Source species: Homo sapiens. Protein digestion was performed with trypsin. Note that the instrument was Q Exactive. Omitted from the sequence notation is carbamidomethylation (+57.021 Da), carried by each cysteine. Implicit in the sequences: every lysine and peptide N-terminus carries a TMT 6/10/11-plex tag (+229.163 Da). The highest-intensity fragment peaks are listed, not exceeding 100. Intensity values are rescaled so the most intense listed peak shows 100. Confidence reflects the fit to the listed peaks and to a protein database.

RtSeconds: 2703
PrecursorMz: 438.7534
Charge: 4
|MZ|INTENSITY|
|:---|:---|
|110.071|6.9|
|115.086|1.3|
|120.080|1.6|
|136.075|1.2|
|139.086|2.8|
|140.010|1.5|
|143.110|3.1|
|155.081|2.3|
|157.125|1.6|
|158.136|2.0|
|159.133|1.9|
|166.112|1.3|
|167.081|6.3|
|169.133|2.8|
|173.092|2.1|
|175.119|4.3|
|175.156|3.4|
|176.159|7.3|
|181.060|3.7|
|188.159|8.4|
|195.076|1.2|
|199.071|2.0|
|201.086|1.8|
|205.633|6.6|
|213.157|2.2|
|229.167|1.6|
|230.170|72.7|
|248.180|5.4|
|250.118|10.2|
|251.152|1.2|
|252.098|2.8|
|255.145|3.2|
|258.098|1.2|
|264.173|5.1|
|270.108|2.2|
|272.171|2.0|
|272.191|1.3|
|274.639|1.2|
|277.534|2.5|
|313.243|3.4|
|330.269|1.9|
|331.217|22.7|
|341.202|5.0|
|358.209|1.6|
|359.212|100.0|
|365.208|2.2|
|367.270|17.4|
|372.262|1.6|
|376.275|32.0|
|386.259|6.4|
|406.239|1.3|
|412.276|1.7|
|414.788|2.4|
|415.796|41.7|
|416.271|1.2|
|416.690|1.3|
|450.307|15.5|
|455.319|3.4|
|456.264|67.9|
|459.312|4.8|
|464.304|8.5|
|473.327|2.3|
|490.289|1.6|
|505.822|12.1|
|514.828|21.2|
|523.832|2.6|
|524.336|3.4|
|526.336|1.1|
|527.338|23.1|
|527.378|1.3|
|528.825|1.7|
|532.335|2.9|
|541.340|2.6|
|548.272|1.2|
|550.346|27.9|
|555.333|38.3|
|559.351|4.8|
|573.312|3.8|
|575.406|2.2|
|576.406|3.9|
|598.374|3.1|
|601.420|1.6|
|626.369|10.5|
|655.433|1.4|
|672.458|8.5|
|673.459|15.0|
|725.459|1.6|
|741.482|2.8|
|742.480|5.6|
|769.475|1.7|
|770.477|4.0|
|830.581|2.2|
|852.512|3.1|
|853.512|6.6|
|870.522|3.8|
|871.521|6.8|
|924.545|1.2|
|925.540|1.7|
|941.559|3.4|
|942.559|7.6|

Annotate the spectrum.
173.092 internal AE-CO; 201.086 internal AE; 230.170 whole tag; 277.534 y3(3+); 331.217 a1; 359.212 b1; 367.270 y2(2+); 376.275 y1; 415.796 y3(2+); 450.307 y4-H3PO4(2+); 455.319 internal PK; 456.264 b2; 490.289 y4-H2O(2+); 514.828 y5-H3PO4(2+); 527.338 a3; 550.346 y6-H3PO4(2+); 555.333 b3; 598.374 a4; 626.369 b4; 830.581 y3

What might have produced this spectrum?
EPVAES[Phospho]PKK
Chance of being right: 99%

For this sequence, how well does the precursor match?
Calc. m/z 438.7532, error +0.3 ppm.